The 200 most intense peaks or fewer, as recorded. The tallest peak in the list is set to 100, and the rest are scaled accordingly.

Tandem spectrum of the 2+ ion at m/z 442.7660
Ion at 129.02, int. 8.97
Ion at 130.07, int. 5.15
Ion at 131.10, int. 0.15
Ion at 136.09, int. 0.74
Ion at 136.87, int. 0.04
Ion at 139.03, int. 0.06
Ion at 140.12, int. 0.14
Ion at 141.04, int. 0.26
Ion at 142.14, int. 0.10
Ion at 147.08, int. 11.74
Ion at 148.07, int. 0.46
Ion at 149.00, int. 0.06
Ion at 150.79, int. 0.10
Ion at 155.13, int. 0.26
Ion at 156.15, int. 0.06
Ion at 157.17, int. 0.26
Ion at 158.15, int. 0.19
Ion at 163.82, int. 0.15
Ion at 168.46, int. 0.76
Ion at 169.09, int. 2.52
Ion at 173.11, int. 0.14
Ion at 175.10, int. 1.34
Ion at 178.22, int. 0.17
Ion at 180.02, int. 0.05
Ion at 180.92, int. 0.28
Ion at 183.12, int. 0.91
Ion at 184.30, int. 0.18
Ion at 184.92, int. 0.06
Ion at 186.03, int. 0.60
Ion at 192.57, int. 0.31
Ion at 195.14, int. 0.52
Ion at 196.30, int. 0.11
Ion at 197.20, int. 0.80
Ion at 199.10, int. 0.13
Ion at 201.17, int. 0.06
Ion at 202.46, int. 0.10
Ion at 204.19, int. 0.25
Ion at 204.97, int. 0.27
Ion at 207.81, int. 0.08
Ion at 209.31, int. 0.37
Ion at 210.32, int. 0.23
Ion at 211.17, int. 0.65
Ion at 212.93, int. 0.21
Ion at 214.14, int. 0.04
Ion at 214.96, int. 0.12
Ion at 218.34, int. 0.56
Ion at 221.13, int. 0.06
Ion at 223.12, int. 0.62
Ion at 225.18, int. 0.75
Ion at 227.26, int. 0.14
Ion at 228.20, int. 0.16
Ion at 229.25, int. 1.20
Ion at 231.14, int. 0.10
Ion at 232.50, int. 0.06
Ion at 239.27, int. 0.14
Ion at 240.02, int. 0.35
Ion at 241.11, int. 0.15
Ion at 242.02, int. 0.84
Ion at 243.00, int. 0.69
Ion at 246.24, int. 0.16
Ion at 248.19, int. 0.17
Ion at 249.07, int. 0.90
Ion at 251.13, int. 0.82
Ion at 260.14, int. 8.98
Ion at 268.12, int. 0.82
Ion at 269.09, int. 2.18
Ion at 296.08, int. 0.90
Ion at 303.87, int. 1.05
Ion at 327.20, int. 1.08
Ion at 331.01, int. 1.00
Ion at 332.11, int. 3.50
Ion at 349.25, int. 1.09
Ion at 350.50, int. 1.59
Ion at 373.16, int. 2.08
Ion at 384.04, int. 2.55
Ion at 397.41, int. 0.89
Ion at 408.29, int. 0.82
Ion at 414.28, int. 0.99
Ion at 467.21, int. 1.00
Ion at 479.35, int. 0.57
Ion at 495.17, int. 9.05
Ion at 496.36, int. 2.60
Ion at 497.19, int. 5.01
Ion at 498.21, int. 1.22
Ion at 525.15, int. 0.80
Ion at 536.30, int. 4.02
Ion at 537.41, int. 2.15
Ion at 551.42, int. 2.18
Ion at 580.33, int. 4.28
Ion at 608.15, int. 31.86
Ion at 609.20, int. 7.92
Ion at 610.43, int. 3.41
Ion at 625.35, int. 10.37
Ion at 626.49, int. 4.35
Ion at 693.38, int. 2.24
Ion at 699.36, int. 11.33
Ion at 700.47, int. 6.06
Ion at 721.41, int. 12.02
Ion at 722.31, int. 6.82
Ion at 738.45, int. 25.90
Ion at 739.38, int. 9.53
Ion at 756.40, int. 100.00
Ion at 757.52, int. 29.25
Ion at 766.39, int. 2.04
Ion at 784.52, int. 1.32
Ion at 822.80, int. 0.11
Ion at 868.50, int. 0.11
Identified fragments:
mz,ion
147.08,y1 +K
260.14,y2 +I
373.16,y3 +I
536.30,y4 +Y
699.36,y5 +Y
756.40,y6 +G
625.35,b5
738.45,b6 +I
129.02,y1-H2O
169.09,b2-NH3
332.11,b3-NH3
495.17,b4-NH3
721.41,b6-NH3
496.36,b4-NH3 iso1
626.49,b5 iso1
700.47,y5 iso1
722.31,b6-NH3 iso1
757.52,y6 iso1
Proposed peptide: KGYYIIK [99%]
Modified residues: none; Formula: C44H69N9O10; Monoisotopic mass: 883.5167 Da; Cleavages seen: 6 of 6; Organism: Bacillus subtilis; Precursor neutral mass: 883.517 Da; Order taken from the database: none

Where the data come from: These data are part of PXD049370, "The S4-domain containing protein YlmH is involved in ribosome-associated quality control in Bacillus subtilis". Species: Bacillus subtilis subsp. subtilis str. 168. The digestion used trypsin. For these measurements the instrument was Q Exactive Plus. Fragments were measured at unit resolution, so match them within 0.5 m/z.